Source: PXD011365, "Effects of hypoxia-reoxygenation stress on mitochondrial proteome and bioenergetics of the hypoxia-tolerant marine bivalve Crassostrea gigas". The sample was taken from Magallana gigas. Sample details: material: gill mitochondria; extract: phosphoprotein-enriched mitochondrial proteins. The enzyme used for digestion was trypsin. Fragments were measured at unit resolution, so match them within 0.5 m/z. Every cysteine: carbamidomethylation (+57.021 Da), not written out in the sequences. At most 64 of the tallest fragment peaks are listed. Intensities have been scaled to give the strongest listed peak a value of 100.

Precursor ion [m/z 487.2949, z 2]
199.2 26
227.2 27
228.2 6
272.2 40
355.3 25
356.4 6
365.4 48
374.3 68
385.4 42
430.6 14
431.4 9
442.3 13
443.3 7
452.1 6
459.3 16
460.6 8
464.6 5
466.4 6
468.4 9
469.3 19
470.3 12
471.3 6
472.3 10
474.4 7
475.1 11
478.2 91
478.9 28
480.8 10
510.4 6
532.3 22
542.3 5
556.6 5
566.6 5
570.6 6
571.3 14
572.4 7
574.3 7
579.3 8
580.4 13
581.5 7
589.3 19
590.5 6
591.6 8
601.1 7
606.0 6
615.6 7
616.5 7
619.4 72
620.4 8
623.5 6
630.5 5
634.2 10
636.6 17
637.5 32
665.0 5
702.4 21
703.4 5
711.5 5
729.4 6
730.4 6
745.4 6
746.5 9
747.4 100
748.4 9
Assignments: 272.2 = y2; 385.4 = y3; 532.3 = y4; 619.4 = y5; 747.4 = y6; 374.3 = y6²⁺; 227.2 = b2; 355.3 = b3; 442.3 = b4; 589.3 = b5; 702.4 = b6; 729.4 = y6-H2O; 571.3 = b5-H2O; 199.2 = a2; 478.2 = precursor-H2O²⁺; 356.4 = b3 isotope; 620.4 = y5 isotope; 703.4 = b6 isotope; 748.4 = y6 isotope
Matches:
1. LLQSFLPR [99%]
PTMs: none; Molecular formula: C46H76N12O11; Theoretical neutral mass: 972.5757 Da; Precursor error: -0.4 ppm; Bonds covered: 5 of 7; Order taken from the database: P7-R8